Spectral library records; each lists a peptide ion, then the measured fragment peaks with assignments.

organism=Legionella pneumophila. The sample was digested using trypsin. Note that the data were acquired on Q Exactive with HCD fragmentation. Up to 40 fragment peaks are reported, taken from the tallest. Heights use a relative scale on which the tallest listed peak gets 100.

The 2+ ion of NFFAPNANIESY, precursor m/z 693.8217
102.055: 11.99 immonium E
120.081: 58.01 immonium F
136.076: 34.55 immonium Y
157.133: 8.90
165.055: 23.33
166.086: 7.54
182.081: 100.00 y1
186.087: 6.79 internal NA
200.139: 7.18 internal NI-CO
212.103: 14.37 internal PN
215.139: 7.53 internal IE-CO
217.082: 6.64 internal ES
223.108: 17.59
228.134: 10.16 internal NI
234.124: 69.53 a2
243.134: 11.88 internal IE
251.102: 9.04 y2-H2O
262.118: 41.48 b2
269.113: 77.10 y2
283.140: 21.41 internal APN
302.357: 7.17
302.369: 10.43
380.145: 8.36 y3-H2O
380.157: 9.48
392.160: 8.54 b3-NH3
397.183: 34.03 internal PNAN
409.187: 62.94 b3
480.224: 12.98 b4
493.242: 7.20
504.252: 7.09
510.267: 21.68 internal PNANI
581.304: 8.69
619.279: 10.14
622.283: 10.80
639.310: 12.13 internal PNANIE
690.317: 14.82
789.385: 9.40
859.373: 7.28 b8-NH3
876.399: 9.01 b8
907.415: 10.39 y8
Certainty: 0.99

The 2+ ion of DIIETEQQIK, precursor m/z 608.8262
110.072: 4.65
129.103: 4.45 y1-H2O
130.087: 5.12 y1-NH3
136.076: 6.27
147.113: 9.50 y1
185.092: 4.09
199.181: 4.61
200.103: 5.65
201.124: 100.00 a2
215.139: 13.60 internal IE-CO
226.101: 18.92
229.119: 54.05 b2
229.155: 18.29
233.129: 4.26
243.134: 17.91 internal IE
254.096: 12.52
284.197: 4.80
292.130: 6.17
302.358: 4.68
302.369: 5.85
313.187: 6.85
316.187: 6.37
342.203: 6.94 b3
380.165: 7.78
388.256: 5.16 y3
400.699: 5.11
445.230: 7.16
487.215: 5.65 internal TEQQ
516.315: 8.80 y4
590.303: 6.56
616.258: 4.58
645.358: 10.31 y5
746.406: 43.77 y6
800.392: 13.11
857.438: 13.07 y7-H2O
875.449: 44.34 y7
891.437: 6.75
948.459: 5.87
963.455: 7.68
988.533: 31.57 y8
Certainty: 0.99

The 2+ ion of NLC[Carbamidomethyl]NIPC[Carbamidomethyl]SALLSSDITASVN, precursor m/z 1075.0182
120.081: 6.70
133.043: 14.47 immonium C(cam)
133.061: 32.37 y1
159.113: 11.18 internal SV-CO
187.108: 15.21 internal SV
200.139: 11.52 a2
215.139: 6.18 internal IT
228.134: 19.79 b2
232.129: 16.08 y2
240.134: 7.21
242.113: 11.32
275.081: 20.86 internal C[Carbamidomethyl]N
319.161: 9.47 y3
341.182: 9.84
360.170: 7.01 a3
388.165: 39.38 b3
390.198: 7.51 y4
398.149: 6.12
411.198: 14.37
416.160: 9.74 internal PC[Carbamidomethyl]SA
491.246: 8.65 y5
501.249: 7.71 internal LC[Carbamidomethyl]NI
502.208: 37.40 b4
529.244: 18.46 internal PC[Carbamidomethyl]SAL
570.270: 11.18
587.297: 23.75 y6-NH3
598.265: 33.03 b5-NH3
615.292: 100.00 b5
642.328: 17.21 internal PC[Carbamidomethyl]SALL
729.358: 6.21
913.408: 5.90
931.419: 23.69
1030.441: 6.70 b9
1044.503: 9.73
1127.548: 6.71
1143.527: 10.04 b10
1145.551: 6.83
1256.612: 7.68 b11
1285.609: 6.47
1534.740: 7.53 y15
Certainty: 0.99